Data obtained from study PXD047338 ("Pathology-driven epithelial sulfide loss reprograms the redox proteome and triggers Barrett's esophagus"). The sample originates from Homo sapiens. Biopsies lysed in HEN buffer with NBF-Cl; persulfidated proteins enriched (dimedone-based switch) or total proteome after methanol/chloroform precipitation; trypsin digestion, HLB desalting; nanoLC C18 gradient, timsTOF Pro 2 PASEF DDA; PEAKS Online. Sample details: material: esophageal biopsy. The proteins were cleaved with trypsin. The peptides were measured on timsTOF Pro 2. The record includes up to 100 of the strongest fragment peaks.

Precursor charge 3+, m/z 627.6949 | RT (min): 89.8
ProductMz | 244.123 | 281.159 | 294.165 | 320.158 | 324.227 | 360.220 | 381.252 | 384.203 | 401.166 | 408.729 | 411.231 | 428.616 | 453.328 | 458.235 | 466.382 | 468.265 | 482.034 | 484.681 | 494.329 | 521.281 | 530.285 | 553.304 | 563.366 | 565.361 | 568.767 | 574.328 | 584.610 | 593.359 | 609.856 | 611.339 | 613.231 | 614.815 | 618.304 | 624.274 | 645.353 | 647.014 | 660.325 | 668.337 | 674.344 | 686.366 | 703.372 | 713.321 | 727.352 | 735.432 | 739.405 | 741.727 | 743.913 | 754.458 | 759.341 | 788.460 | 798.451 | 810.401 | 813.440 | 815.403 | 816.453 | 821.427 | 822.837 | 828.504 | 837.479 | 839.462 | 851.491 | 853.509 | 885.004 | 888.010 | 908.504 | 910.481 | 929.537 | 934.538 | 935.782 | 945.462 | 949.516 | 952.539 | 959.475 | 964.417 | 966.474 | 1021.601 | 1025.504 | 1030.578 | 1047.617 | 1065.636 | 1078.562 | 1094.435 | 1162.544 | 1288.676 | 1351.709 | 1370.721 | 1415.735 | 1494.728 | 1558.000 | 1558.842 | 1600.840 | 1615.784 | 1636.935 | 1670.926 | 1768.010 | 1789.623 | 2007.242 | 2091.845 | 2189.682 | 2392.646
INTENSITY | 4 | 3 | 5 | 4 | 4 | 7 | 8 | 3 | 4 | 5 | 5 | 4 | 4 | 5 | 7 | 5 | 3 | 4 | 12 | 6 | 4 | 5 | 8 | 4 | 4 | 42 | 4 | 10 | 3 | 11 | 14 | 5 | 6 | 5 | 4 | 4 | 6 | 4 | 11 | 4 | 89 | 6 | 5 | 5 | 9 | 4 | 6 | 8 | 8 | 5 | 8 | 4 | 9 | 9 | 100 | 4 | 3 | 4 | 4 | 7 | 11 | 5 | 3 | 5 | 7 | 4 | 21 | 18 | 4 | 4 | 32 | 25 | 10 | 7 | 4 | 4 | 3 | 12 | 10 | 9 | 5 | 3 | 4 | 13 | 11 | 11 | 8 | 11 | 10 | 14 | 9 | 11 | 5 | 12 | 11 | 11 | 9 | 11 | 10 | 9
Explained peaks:
- b3, 324.227
- internal-EVN[Deamidated]G, 401.166
- y7 2+, 408.729
- y4-NH3, 458.235
- b5, 494.329
- y5, 574.328
- y6, 703.372
- y14 2+, 743.913
- y7-H2O, 798.451
- y7, 816.453
- b9, 851.491
- y8, 929.537
- b10-H2O, 934.538
- b10, 952.539
- y9, 1030.578
- b11-H2O, 1047.617
- b11, 1065.636
- y12, 1288.676
- y13-NH3, 1370.721
- y16, 1670.926
- y17, 1768.010
Suggested sequence: LPLAVVGSNTIIEVN[Deamidated]GKR (prob. 45%); or LPLAVVGSNTIIEVNGKR[Deamidated] (prob. 40%)
Protein's organism: Homo sapiens
Precursor neutral mass: 1880.063 Da